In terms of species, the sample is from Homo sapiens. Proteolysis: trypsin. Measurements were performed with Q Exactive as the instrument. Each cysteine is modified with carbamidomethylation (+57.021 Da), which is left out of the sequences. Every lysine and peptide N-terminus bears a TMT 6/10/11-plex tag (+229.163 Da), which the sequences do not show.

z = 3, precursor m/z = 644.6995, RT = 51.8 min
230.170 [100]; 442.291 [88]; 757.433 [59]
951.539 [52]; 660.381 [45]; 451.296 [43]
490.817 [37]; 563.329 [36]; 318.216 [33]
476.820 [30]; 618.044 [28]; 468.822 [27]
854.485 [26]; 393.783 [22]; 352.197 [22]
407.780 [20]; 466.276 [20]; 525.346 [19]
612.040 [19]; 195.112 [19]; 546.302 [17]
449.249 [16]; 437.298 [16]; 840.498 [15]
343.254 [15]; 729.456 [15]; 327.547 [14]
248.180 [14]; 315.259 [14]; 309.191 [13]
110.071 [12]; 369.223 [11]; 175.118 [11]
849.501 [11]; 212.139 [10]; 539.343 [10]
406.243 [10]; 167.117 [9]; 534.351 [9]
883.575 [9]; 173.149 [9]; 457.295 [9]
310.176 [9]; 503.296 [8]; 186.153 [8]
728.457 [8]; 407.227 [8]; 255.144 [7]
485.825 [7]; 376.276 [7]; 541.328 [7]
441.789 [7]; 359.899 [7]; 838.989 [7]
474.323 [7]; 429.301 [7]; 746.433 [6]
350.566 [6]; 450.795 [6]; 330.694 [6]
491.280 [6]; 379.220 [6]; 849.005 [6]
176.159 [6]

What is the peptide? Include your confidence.
  LGGKS(ph)PPPPPPPPR (confidence 99%)

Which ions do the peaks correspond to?
167.12 → int PP-CO
175.12 → y1
195.11 → int PP
230.17 → cleaved tag
255.14 → y2-NH3
315.26 → a1
330.69 → y6++
343.25 → b1
352.20 → y3-NH3
369.22 → y3
379.22 → y7++
407.78 → b4++
429.30 → a3
442.29 → b5-H3PO4++
449.25 → y4-NH3
457.30 → b3
466.28 → y4
490.82 → b6-H3PO4++
491.28 → b5++
539.34 → b7-H3PO4++
546.30 → y5-NH3
563.33 → y5
612.04 → precursor-H3PO4+++
660.38 → y6
746.43 → y13-H3PO4++
757.43 → y7
854.49 → y8
883.58 → b5-H3PO4
951.54 → y9

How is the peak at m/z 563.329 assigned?
The ion at m/z 563.329 is y5, corresponding to the last 5 residues (PPPPR), charge 1+.

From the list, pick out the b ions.
b1, b3, b4 and b5.

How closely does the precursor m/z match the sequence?
The calculated value is m/z 644.7006, and the resulting error is -1.7 ppm.